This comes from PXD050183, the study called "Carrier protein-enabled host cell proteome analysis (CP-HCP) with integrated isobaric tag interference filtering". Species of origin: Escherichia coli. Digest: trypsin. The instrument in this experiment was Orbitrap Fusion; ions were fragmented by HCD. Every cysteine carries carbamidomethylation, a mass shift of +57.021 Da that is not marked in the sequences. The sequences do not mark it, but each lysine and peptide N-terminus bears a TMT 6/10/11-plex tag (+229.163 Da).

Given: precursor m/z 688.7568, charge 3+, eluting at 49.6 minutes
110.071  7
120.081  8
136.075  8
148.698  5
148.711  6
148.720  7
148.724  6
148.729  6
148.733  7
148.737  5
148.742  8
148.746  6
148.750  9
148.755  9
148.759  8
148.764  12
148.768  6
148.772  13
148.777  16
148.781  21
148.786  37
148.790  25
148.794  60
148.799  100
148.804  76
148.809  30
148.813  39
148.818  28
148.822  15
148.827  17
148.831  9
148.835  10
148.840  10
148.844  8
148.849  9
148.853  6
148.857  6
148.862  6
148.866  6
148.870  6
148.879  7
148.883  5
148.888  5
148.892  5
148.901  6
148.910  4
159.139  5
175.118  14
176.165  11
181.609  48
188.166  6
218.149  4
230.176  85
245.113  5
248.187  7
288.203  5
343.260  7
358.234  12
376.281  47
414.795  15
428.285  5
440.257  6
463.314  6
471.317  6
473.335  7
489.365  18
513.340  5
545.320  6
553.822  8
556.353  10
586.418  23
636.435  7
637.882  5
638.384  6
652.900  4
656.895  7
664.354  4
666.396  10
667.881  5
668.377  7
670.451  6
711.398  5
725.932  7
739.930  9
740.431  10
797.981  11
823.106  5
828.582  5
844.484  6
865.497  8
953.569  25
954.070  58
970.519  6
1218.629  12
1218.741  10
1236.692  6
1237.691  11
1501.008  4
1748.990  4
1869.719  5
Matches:
1. QIKPGEYGFPLK	confident, 99%
Monoisotopic mass: 2063.2388 Da
Precursor error: +4.7 ppm
Bond coverage: 10 of 11
From protein: Aldehyde dehydrogenase B (aldB, P37685)
Location: 9-20
Species: Escherichia coli
Observed mass: 2063.249 Da
Peptide ends: one end was not made by the enzyme
Residues the ladder does not order: G5-E6
Fragment assignments:
y1	376.28
y2	489.37
y3	586.42
y6	953.57
y9	1236.69
b1	358.23
b2	471.32
b3	828.58
b3(2+)	414.80
b4(2+)	463.31
b6(2+)	556.35
b7(2+)	637.88
b8(2+)	666.40
b9(2+)	739.93
immonium F	120.08
immonium Y	136.08
b7(2+) 13C	638.38
b9(2+) 13C	740.43